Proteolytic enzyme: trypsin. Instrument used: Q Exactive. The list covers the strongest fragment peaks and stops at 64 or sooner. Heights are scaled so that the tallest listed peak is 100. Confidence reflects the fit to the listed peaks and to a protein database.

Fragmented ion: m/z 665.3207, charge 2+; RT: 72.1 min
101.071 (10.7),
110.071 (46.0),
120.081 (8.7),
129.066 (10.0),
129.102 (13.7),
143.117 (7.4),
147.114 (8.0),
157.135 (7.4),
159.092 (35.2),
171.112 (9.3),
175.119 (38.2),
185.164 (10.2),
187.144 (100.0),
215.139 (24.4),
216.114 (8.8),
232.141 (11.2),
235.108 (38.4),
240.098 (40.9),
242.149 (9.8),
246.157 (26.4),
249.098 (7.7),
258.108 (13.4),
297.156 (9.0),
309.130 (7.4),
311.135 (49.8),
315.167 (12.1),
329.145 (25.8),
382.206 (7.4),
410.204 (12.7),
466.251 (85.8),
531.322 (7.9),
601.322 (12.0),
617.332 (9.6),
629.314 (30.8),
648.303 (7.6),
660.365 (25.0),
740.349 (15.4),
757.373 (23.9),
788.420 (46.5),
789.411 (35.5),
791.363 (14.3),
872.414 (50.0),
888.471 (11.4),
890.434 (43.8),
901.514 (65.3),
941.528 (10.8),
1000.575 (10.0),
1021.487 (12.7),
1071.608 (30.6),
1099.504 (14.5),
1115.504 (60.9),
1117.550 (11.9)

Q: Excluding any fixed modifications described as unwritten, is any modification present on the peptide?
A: No, none.

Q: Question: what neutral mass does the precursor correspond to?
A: The expression (m/z − 1.00728) × 2 evaluates to 1328.627 Da.

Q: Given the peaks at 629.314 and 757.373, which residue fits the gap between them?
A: With a residue mass of 128.059, glutamine (Q) matches the gap of 128.059.

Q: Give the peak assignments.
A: 101.071 is Imm-Q; 110.071 is Imm-H; 143.117 is int(LG-CO); 159.092 is Imm-W; 171.112 is int(LG); 175.119 is y1; 187.144 is a2; 215.139 is b2; 232.141 is y2; 315.167 is y5++; 466.251 is y4; 629.314 is y5; 740.349 is y6-NH3; 757.373 is y6; 872.414 is y7; 1115.504 is y9

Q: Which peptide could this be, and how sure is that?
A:
1. TLGWDQYPHGR (confidence 99%)
Likely also present: EQAVIQEATIAR/2 at m/z 664.86, with 246.157 is y2; 258.108 is b2; 329.145 is b3; 531.322 is y5; 660.365 is y6; 901.514 is y8; 1000.575 is y9